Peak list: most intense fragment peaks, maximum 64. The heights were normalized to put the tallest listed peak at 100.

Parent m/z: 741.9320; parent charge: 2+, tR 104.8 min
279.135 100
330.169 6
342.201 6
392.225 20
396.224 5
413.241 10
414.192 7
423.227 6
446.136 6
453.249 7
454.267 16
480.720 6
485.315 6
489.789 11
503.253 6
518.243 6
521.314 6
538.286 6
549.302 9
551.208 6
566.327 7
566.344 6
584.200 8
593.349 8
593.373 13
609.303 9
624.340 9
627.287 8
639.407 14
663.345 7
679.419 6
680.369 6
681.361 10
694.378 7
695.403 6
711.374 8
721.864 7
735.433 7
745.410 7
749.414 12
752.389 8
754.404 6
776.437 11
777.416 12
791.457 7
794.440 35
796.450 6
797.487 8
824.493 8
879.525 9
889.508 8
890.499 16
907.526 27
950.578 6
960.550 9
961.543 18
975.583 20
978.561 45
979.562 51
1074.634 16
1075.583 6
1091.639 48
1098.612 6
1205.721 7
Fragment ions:
  279.135 y2+
  342.201 internal IDL
  392.225 y3+
  396.224 internal PLNA
  413.241 internal AIDL
  453.249 b5+
  549.302 b6-NH3+
  566.327 b6+
  624.340 internal PLNAID
  663.345 b7-H2O+
  681.361 b7+
  776.437 b8-H2O+
  777.416 b8-NH3+
  794.440 b8+
  889.508 b9-H2O+
  890.499 b9-NH3+
  907.526 b9+
  960.550 b10-H2O+
  961.543 b10-NH3+
  978.561 b10+
  979.562 b10+ isotope
  1074.634 b11-NH3+
  1091.639 b11+
Rank 1: GPLNAIDLLAILPY (secure, 99%)
Theoretical neutral mass: 1481.8494 Da
Cleavages seen: 8 of 13
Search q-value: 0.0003
Taxon: Homo sapiens
Peptide ends: one end was not made by the enzyme
Residues the ladder does not order: G1-A5, P13-Y14

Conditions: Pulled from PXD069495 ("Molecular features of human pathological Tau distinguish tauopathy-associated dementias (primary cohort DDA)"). Source species: Homo sapiens. The digesting enzyme was trypsin. The data come from timsTOF Pro.